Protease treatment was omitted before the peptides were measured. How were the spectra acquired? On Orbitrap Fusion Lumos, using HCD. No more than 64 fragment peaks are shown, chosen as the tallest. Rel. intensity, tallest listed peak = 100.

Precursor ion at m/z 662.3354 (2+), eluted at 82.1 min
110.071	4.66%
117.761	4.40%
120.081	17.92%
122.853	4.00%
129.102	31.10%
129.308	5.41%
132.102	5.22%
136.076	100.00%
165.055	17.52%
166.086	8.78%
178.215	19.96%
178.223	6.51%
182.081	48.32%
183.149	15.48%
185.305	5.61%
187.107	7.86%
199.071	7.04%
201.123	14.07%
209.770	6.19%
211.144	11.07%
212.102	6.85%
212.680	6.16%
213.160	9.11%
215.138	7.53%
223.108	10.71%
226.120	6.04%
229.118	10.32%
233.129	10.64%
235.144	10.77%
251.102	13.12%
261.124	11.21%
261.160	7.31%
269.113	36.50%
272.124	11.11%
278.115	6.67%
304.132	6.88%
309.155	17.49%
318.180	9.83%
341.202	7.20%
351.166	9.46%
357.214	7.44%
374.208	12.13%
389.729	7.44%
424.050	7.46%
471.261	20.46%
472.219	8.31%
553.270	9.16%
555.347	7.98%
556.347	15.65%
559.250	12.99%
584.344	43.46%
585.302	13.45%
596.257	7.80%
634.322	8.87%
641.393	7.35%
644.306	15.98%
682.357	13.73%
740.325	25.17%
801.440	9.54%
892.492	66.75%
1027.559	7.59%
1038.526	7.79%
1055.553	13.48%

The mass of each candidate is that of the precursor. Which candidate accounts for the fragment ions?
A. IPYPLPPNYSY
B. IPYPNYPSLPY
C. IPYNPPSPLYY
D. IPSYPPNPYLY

Chosen: A (IPYPLPPNYSY). Ion matches (b and y): 9 for A, 5 for B, 5 for C and 2 for D.

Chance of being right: 0.99
Marked peaks: y1 (182.081), y2 (269.113), y6 (740.325), b2 (211.144), b3 (374.208), b4 (471.261), b5 (584.344), b8 (892.492), b9 (1055.553), y2-H2O (251.102), b9-NH3 (1038.526), a2 (183.149), a5 (556.347), a9 (1027.559), int(PN) (212.102), int(PY-CO) (233.129), int(PY) (261.124), int(NY) (278.115), int(PPN) (309.155), int(PPNY) (472.219), int(PPNYS) (559.250), int(PLPPNY) (682.357), imm. Y (136.076)